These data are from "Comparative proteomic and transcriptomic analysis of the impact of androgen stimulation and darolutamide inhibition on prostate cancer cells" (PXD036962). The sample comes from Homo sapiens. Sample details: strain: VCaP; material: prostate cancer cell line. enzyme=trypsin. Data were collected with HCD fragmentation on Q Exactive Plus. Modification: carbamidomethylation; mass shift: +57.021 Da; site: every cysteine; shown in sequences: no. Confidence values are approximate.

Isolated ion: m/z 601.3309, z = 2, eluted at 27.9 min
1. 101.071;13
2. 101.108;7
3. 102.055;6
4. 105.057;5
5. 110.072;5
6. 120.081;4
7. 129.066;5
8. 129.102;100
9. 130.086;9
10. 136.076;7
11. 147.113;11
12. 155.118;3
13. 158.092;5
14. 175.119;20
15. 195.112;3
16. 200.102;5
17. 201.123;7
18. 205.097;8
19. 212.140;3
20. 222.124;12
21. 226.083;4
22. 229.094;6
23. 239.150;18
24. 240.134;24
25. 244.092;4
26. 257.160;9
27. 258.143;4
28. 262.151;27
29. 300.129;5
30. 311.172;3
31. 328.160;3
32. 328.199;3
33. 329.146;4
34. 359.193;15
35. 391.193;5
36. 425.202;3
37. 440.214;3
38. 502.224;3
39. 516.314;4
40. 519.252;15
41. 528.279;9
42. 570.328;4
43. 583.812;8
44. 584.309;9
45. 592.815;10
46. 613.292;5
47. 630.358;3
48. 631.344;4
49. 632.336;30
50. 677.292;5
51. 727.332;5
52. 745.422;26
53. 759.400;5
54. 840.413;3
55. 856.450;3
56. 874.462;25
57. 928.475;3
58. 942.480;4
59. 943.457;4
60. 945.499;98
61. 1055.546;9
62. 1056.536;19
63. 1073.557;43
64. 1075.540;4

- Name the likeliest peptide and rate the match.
  KQAEILQESR, 99%

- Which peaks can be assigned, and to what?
  101.071 imm(Q), 101.108 a1, 102.055 imm(E), 158.092 y1-NH3, 175.119 y1, 200.102 QA internal, 239.150 b2-H2O, 240.134 b2-NH3, 257.160 b2, 262.151 y2, 311.172 b3-NH3, 328.199 b3, 329.146 QAE internal, 391.193 y3, 440.214 b4-NH3, 502.224 y4-NH3, 519.252 y4, 528.279 y9-H2O 2+, 570.328 b5, 592.815 precursor-NH3 2+, 632.336 y5, 745.422 y6, 856.450 y7-H2O, 874.462 y7, 928.475 y8-NH3, 945.499 y8, 1055.546 y9-H2O, 1056.536 y9-NH3, 1073.557 y9

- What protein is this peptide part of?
  Tubulin-specific chaperone A (TBCA, O75347), residues 52 to 61.

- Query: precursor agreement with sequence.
  Theory gives m/z 601.3304; the error is then +0.8 ppm.

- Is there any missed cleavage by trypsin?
  Cleavage did not occur after K1; the total is 1.